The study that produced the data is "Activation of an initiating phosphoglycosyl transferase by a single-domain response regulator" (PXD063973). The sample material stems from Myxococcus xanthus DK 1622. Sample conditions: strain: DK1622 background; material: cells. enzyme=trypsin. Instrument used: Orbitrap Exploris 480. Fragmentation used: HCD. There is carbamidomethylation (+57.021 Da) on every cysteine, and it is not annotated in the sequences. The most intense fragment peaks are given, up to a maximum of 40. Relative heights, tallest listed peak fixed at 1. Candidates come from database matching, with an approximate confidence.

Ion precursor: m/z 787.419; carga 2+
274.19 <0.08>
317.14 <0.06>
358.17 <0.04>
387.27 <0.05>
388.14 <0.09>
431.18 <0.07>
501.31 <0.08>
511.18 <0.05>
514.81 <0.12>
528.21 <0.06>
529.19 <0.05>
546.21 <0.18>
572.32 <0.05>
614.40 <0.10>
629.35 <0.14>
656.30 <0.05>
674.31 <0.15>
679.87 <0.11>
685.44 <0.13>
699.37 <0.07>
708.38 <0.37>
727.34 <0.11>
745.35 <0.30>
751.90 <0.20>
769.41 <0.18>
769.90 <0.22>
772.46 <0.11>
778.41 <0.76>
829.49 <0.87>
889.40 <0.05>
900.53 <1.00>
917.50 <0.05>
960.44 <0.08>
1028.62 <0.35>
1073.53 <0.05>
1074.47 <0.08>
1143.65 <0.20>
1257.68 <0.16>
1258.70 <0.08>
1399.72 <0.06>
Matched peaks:
274.19,y2 +VR
387.27,y3 +L
501.31,y4 +N
614.40,y5 +L
685.44,y6 +A
772.46,y7 +S
829.49,y8 +G
900.53,y9 +A
1028.62,y10 +K
514.81,y10²⁺
1143.65,y11 +D
572.32,y11²⁺
1257.68,y12 +N
629.35,y12²⁺
679.87,y13²⁺ +T
708.38,y14²⁺ +G
751.90,y15²⁺ +S
317.14,b4
431.18,b5 +N
546.21,b6 +D
674.31,b7 +K
745.35,b8 +A
889.40,b10 +GS
960.44,b11 +A
1073.53,b12 +L
1399.72,b15 +NLV
699.37,y14-H2O²⁺
528.21,b6-H2O
529.19,b6-NH3
656.30,b7-H2O
727.34,b8-H2O
778.41,parent-H2O²⁺
358.17,int(NDK)
388.14,int(GTND)
Proposed sequence: ASGTNDKAGSALNLVR, almost certain
Elemental formula: C64H112N22O24 | Monoisotopic mass: 1572.8220 Da | Share of listed intensity explained: 91% | Bonds covered: 15 of 15 | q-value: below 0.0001 | Protein's organism: Myxococcus xanthus | Neutral mass: 1572.823 Da